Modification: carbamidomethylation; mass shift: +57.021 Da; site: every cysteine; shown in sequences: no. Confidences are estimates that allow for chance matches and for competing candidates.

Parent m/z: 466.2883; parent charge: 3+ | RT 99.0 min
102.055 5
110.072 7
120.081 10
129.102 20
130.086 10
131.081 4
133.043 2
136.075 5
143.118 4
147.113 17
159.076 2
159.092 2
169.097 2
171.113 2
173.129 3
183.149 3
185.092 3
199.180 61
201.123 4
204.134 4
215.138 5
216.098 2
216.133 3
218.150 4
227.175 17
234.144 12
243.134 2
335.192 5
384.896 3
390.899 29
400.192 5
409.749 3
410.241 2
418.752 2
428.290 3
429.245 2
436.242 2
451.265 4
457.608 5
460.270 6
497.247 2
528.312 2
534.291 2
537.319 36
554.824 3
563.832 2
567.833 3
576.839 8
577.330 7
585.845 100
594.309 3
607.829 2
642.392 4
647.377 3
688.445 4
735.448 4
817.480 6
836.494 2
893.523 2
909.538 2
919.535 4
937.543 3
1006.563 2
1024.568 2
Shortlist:
  LLPPRILSATTSK, 99%
Mods: none; Chemical formula: C63H113N17O18; Calculated mass: 1395.8449 Da; Intensity explained: 71%; Backbone bonds with an ion: 8 of 12; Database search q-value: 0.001; Source protein: Alpha-internexin (INA, Q16352); Residues: 426-438; Protein's organism: Homo sapiens; Measured neutral mass: 1395.843 Da; Specificity: one end was not made by the enzyme; Residues the ladder does not order: P4-L7, S8-A9
Labelled peaks: y1 at 147.113, y2 at 234.144, y3 at 335.192, y4 at 436.242, y6 at 594.309, y10^2 at 537.319, y11^2 at 585.845, y11^3 at 390.899, y12^2 at 642.392, b2 at 227.175, y1-18 at 129.102, y1-17 at 130.086, y2-18 at 216.133, y10-18^2 at 528.312, y11-18^2 at 576.839, y11-17^2 at 577.330, a2 at 199.180, int(SA-28) at 131.081, int(SA) at 159.076, int(LS-28) at 173.129, int(LS) at 201.123

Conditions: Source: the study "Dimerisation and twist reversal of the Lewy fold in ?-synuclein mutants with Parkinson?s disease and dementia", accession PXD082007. Sample origin: Homo sapiens. Conditions of this sample: material: brain; extract: sarkosyl-insoluble fraction; method: label-free LC-MS/MS, Q Exactive Plus. Cleavage enzyme: trypsin. Note that fragmentation was by HCD.